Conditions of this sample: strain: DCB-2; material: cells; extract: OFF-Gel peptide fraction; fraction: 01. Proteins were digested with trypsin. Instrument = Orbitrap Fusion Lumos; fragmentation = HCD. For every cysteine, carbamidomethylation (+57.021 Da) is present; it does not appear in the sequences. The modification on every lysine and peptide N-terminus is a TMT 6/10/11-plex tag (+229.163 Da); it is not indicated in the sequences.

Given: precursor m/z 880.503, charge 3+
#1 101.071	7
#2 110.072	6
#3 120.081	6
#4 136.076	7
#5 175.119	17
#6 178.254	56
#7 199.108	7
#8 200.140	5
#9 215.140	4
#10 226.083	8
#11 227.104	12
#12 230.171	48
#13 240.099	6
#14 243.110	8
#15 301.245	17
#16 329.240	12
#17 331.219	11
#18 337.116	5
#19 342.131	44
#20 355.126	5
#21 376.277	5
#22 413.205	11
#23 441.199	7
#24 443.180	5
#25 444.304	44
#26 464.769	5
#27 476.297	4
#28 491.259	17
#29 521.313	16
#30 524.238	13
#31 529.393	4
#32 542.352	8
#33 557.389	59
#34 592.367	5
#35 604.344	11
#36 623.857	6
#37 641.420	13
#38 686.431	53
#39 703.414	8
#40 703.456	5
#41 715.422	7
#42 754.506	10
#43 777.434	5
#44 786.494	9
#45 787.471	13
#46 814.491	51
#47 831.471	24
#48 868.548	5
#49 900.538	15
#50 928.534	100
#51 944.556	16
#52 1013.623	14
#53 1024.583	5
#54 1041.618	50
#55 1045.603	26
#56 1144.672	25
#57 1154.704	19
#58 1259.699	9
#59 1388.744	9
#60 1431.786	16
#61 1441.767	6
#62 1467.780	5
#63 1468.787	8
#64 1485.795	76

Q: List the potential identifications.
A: TLIEQNLIPEDVTIQVLTQSR
Match confidence: confident
Other contenders: none

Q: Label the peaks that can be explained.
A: Imm-Q at 101.071, y1 at 175.119, int PE-CO at 199.108, int TI at 215.140, int PE at 227.104, intact tag at 230.171, int QN at 243.110, b1 at 331.219, int PED at 342.131, int PEDV at 441.199, b2 at 444.304, y4 at 491.259, a3 at 529.393, b3 at 557.389, y5 at 604.344, b4 at 686.431, y6 at 703.414, a5 at 786.494, b5 at 814.491, y7 at 831.471, a6 at 900.538, b6 at 928.534, y8 at 944.556, a7 at 1013.623, b7-NH3 at 1024.583, b7 at 1041.618, y9 at 1045.603, y10 at 1144.672, b8 at 1154.704, y11 at 1259.699, y12 at 1388.744, y13-H2O at 1467.780, y13-H2O iso1 at 1468.787, y13 at 1485.795

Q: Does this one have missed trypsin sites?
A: No missed sites.

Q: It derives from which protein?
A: 2-isopropylmalate synthase (leuA, Q24PE3), residues 86 to 106.